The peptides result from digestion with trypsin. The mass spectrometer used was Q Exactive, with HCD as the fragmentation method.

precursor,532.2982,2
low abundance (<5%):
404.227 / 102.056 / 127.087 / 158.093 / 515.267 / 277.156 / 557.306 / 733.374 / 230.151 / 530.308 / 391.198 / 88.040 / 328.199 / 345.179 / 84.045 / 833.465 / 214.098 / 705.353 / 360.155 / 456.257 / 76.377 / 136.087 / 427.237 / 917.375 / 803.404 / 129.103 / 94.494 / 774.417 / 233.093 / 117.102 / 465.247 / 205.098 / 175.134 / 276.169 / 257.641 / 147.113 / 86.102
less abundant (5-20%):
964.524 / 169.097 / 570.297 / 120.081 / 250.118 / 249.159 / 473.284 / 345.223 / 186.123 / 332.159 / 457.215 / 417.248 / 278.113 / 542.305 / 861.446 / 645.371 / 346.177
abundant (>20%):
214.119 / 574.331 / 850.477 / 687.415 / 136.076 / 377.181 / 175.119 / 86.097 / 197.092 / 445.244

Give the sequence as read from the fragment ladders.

The precursor sits at m/z 532.2982 with charge 2+, so the neutral mass is 1062.582 Da.

y ladder, starting at 19.018 for water plus a proton, read from the C-terminus:
y1 175.119: +156.101 = R
y3 345.223: +170.104 = possibly A + V, or G + L/I (order not shown)
y4 473.284: +128.061 = Q
y5 574.331: +101.047 = T
y6 687.415: +113.084 = L/I
y7 850.477: +163.062 = Y
y8 964.524: +114.047 = N
Going from the last y ion to the whole peptide (MH+): 99.07 = V

Reading from the N-terminal end, the b series starts at a proton (1.007):
b2 214.119: +213.112 = possibly G + R, or N + V (order not shown)
b3 377.181: +163.062 = Y

Putting the steps together: VNYLTQ[170.104]R. This is not a full sequence. Read L as L or I.

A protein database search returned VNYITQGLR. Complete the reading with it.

170.104: GL, 170.106 by calculation
Calculated mass 1062.582 Da; observed 1062.582 Da.

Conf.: confident
Peaks accounted for: 84.045 [imm(Q-NH3)], 86.097 [imm(L/I)], 136.076 [imm(Y)], 158.093 [y1-NH3], 175.119 [y1], 186.123 [a2], 197.092 [b2-NH3], 214.119 [b2], 249.159 [int(YI-CO)], 250.118 [int(NY-CO)], 277.156 [int(YI)], 278.113 [int(NY)], 328.199 [y3-NH3], 345.223 [y3], 360.155 [b3-NH3], 377.181 [b3], 391.198 [int(NYI)], 456.257 [y4-NH3], 473.284 [y4], 557.306 [y5-NH3], 574.331 [y5], 687.415 [y6], 850.477 [y7], 964.524 [y8]
Probable second peptide in the scan: DRANIYSELQQTR (3+, m/z 531.94): 276.169 [y2], 404.227 [y3], 457.215 [b4], 570.297 [b5], 645.371 [y5], 861.446 [y7]